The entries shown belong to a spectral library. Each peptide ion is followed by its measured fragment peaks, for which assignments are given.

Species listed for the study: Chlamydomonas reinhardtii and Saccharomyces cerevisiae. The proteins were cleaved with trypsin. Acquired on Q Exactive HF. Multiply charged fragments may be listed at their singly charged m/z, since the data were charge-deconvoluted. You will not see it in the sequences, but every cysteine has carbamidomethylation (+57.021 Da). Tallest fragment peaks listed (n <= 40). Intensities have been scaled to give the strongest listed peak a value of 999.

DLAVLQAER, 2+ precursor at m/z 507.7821
* '72.081' '536' Imm-V
* '74.060' '68'
* '84.045' '112' Imm-E-H2O
* '84.081' '310'
* '85.011' '153'
* '86.097' '999' Imm-L/I
* '92.017' '85'
* '101.071' '86' Imm-Q
* '102.055' '85' Imm-E
* '103.022' '127'
* '103.039' '132'
* '110.072' '103'
* '118.998' '82'
* '120.081' '219'
* '122.081' '128'
* '129.102' '522'
* '130.087' '145'
* '134.993' '431'
* '136.076' '319'
* '143.118' '78'
* '147.113' '249'
* '159.113' '79'
* '160.043' '206'
* '173.129' '133'
* '175.119' '248' y(1)
* '178.053' '300'
* '179.082' '85'
* '185.165' '86'
* '187.144' '430'
* '199.180' '105'
* '201.124' '359' a(2)
* '210.025' '571'
* '215.139' '216'
* '229.118' '185' b(2)
* '300.155' '104' b(3)
* '408.222' '74'
* '616.341' '133' y(5)
* '729.455' '76'
* '786.447' '105' y(7)
* '800.493' '94'
Assignment confidence: 95%

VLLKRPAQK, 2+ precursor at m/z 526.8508
* '84.081' '237' Imm-K-NH3
* '86.097' '516' Imm-L/I
* '110.072' '94'
* '112.087' '47' Imm-R-NH3
* '129.102' '631' y(1)-H2O
* '130.087' '132' y(1)-NH3
* '147.113' '288' y(1)
* '159.113' '533'
* '175.119' '203'
* '185.092' '56'
* '185.165' '619' a(2)
* '186.124' '71'
* '187.108' '134'
* '199.181' '62'
* '213.088' '52'
* '213.160' '394' b(2)
* '226.154' '66'
* '228.135' '55'
* '261.123' '58'
* '360.200' '116'
* '418.230' '74'
* '443.264' '56' y(4)
* '475.227' '179'
* '478.266' '47'
* '509.198' '387'
* '586.363' '52'
* '588.310' '500'
* '599.363' '127' y(5)
* '694.433' '63'
* '727.461' '234' y(6)
* '774.414' '90'
* '823.519' '51' y(7)-NH3
* '840.540' '311' y(7)
* '840.548' '379'
* '906.594' '51' b(8)
* '924.602' '154'
* '936.599' '50' y(8)-NH3
* '953.626' '353' y(8)
* '1035.671' '112'
* '1052.697' '999' prec
Assignment confidence: 99%

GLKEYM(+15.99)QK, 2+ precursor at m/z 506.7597
* '72.081' '148'
* '74.061' '65'
* '84.081' '322' Imm-K-NH3
* '86.097' '166' Imm-L/I
* '92.017' '96'
* '102.055' '73' Imm-E
* '103.022' '78'
* '110.072' '76'
* '112.051' '78'
* '126.055' '65'
* '129.102' '999' y(1)-H2O
* '130.087' '115' y(1)-NH3
* '135.048' '99'
* '136.062' '91'
* '136.075' '66' Imm-Y
* '138.055' '120'
* '143.118' '400' a(2)
* '147.077' '83'
* '147.113' '265' y(1)
* '159.113' '80'
* '160.043' '97'
* '171.113' '71' b(2)
* '175.119' '132'
* '176.020' '96'
* '178.054' '182'
* '204.087' '67'
* '210.026' '86'
* '211.119' '150'
* '212.041' '138'
* '217.977' '101'
* '223.358' '176'
* '278.051' '79'
* '302.137' '87'
* '315.204' '79'
* '428.251' '79' b(4)
* '464.227' '74'
* '585.270' '131' y(4)
* '650.314' '103' y(5)-CH4SO
* '714.312' '135' y(5)
* '842.404' '271' y(6)
Assignment confidence: 98%

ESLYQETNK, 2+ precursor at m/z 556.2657
* '84.045' '79' Imm-E-H2O
* '84.081' '198' Imm-K-NH3
* '85.011' '102'
* '86.097' '520' Imm-L/I
* '102.056' '108' a(1)
* '103.022' '258'
* '103.039' '265'
* '110.072' '214'
* '120.081' '77'
* '129.055' '75'
* '129.066' '80'
* '129.102' '458' y(1)-H2O
* '130.087' '110' y(1)-NH3
* '134.994' '187'
* '136.062' '96'
* '136.076' '578' Imm-Y
* '143.118' '81'
* '147.113' '230' y(1)
* '159.077' '87'
* '175.119' '476'
* '178.054' '225'
* '199.072' '73' b(2)-H2O
* '201.124' '97'
* '205.035' '253'
* '210.025' '182'
* '226.119' '80'
* '237.006' '96'
* '244.166' '80'
* '248.041' '178'
* '286.151' '73'
* '327.177' '91'
* '362.204' '74' y(3)
* '415.192' '82'
* '418.206' '122'
* '505.238' '91'
* '592.266' '138'
* '602.279' '129' y(5)-NH3
* '619.308' '87' y(5)
* '782.366' '123' y(6)
* '1111.568' '999'
Assignment confidence: 99%

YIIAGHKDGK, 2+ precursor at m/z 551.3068
* '84.081' '378' Imm-K-NH3
* '85.011' '88'
* '86.097' '434' Imm-L/I
* '101.071' '72' int(AG-CO)
* '102.055' '109'
* '103.021' '71'
* '103.039' '71'
* '110.071' '124' Imm-H
* '122.081' '71'
* '129.066' '108' int(AG)
* '129.102' '875' y(1)-H2O
* '130.087' '200' y(1)-NH3
* '134.993' '74'
* '136.076' '838' Imm-Y
* '145.097' '270'
* '147.076' '283'
* '147.113' '355' y(1)
* '156.077' '119'
* '173.092' '267'
* '175.072' '157'
* '175.119' '233'
* '178.053' '120'
* '186.123' '82' y(2)-H2O
* '204.134' '227' y(2)
* '210.026' '244'
* '227.114' '72'
* '247.009' '76'
* '249.160' '999' a(2)
* '265.075' '85'
* '277.154' '525' b(2)
* '428.260' '87'
* '447.256' '80' y(4)
* '448.240' '88'
* '577.279' '121'
* '622.323' '93'
* '641.335' '192' y(6)
* '712.375' '349' y(7)
* '740.347' '288'
* '807.441' '77' y(8)-H2O
* '825.456' '685' y(8)
Assignment confidence: 99%

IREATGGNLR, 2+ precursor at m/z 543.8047
* '84.081' '41'
* '86.097' '107' Imm-L/I
* '102.055' '16' Imm-E
* '110.072' '24'
* '112.087' '20' Imm-R-NH3
* '113.071' '12'
* '115.087' '13'
* '120.081' '19'
* '122.081' '72'
* '129.066' '14'
* '129.102' '92'
* '130.086' '16'
* '136.076' '54'
* '147.077' '19'
* '147.113' '33'
* '158.092' '24' y(1)-NH3
* '175.119' '121' y(1)
* '207.113' '50'
* '210.025' '23'
* '226.119' '13'
* '235.108' '15'
* '253.166' '51' b(2)-NH3
* '270.192' '13' b(2)
* '418.205' '20'
* '427.218' '14'
* '430.731' '18'
* '516.286' '23' y(5)
* '553.319' '28'
* '592.269' '21'
* '615.347' '33'
* '617.332' '19' y(6)
* '668.352' '13'
* '688.374' '20' y(7)
* '799.402' '47' b(8)
* '817.415' '54' y(8)
* '853.427' '25'
* '884.488' '14'
* '1068.576' '26'
* '1070.560' '18'
* '1086.605' '999' prec
Assignment confidence: 99%